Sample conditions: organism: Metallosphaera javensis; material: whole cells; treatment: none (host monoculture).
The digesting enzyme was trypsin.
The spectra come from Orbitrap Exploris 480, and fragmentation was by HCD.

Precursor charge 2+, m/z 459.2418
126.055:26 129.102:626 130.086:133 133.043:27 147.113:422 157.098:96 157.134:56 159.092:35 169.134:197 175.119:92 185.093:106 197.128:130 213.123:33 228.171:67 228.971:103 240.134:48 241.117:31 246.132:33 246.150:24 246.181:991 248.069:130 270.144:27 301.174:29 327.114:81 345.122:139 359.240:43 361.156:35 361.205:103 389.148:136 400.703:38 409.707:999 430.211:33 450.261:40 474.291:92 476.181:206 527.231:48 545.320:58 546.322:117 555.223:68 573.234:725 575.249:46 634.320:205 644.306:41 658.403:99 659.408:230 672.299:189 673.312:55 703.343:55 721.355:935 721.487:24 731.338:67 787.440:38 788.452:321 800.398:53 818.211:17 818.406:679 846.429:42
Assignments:
147.113 y1
246.181 y2
361.205 y3
474.291 y4
634.320 y5
721.355 y6
818.406 y7
409.707 y7++
197.128 b2
672.299 b6
129.102 y1-H2O
130.086 y1-NH3
228.171 y2-H2O
703.343 y6-H2O
800.398 y7-H2O
400.703 y7-H2O++
169.134 a2
644.306 a6
157.098 int. PS-CO
185.093 int. PS
248.069 int. SC(cam)
327.114 int. PSC(cam)-H2O
345.122 int. PSC(cam)
361.156 int. SC(cam)L
389.148 int. C(cam)LD
476.181 int. SC(cam)LD
573.234 int. PSC(cam)LD
133.043 imm C(cam)
Likeliest peptide: VPSC(cam)LDVK, probability 0.99
Formula: C39H68N10O13S
Precursor error: +0.3 ppm
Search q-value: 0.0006
Probably co-isolated: KEIWLAR/2 at m/z 458.27, with y1 175.119, y3 359.240, y4 545.320, y5 658.403, y6 787.440